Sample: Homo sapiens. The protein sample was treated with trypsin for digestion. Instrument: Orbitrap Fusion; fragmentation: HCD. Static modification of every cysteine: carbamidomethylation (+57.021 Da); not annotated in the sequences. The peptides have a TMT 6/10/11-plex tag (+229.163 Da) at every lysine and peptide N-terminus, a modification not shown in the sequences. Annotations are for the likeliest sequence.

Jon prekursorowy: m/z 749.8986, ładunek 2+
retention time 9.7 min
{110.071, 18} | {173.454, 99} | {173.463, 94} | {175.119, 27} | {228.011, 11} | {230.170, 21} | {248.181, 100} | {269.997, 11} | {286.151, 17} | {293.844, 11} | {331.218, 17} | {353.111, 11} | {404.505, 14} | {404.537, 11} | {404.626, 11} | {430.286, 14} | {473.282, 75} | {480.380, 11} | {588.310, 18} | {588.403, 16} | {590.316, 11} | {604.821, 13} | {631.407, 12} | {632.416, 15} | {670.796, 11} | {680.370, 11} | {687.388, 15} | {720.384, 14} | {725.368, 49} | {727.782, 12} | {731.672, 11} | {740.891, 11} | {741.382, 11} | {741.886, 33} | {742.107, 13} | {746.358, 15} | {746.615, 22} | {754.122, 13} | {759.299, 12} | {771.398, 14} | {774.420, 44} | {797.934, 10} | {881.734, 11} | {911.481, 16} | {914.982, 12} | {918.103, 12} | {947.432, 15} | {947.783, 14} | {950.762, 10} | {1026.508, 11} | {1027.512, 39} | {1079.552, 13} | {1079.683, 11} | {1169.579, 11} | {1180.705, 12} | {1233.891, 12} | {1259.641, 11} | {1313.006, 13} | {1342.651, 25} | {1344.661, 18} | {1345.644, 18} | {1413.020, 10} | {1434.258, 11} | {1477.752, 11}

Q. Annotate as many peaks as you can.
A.
175.119  y1
473.282  y4
588.310  y5
725.368  y6
331.218  b1
430.286  b2
774.420  b5
911.481  b6
1026.508  b7
286.151  y2-17
740.891  precursor-18^2
741.382  precursor-17^2
110.071  imm H
230.170  intact tag

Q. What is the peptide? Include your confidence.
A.
* TVQTDHN[Deamidated]AVQR: very strong

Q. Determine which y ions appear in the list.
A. y1, y4, y5 and y6.